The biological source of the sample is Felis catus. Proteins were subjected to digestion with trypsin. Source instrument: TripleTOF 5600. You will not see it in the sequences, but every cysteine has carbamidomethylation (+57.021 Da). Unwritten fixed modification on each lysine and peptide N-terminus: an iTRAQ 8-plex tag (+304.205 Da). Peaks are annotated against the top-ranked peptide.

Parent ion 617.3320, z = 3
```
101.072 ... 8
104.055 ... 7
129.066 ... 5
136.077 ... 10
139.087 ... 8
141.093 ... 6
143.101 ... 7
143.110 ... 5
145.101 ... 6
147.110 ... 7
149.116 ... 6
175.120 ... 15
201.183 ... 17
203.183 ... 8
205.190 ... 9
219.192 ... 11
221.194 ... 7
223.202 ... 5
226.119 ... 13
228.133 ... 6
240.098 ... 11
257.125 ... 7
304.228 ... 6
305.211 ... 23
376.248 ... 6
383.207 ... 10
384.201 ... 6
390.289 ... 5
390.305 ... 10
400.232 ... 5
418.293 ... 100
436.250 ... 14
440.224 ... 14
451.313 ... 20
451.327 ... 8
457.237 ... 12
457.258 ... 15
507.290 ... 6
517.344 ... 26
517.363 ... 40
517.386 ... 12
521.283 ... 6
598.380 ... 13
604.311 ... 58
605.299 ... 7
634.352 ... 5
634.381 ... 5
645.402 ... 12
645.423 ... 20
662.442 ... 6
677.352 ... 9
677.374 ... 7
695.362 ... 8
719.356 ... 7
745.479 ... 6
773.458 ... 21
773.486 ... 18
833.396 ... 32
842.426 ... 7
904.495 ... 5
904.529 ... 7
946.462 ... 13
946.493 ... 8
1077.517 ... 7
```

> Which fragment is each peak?
418.293,b1
604.311,y5
517.363,b2
833.396,y7
645.423,b3
773.486,b4
175.120,y1
457.258,y4
440.224,y4-NH3
946.462,y8
226.119,internal PQ
383.207,y3-NH3
390.305,a1
101.072,immonium Q
257.125,internal QQ
719.356,y6
104.055,immonium M
904.529,b5
1077.517,y9
228.133,internal VQ
400.232,y3

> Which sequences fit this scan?
LVQQMLNDFGPQR 0.99

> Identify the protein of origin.
Uroporphyrinogen decarboxylase (UROD, A0ABI7ZV93), residues 320 to 332.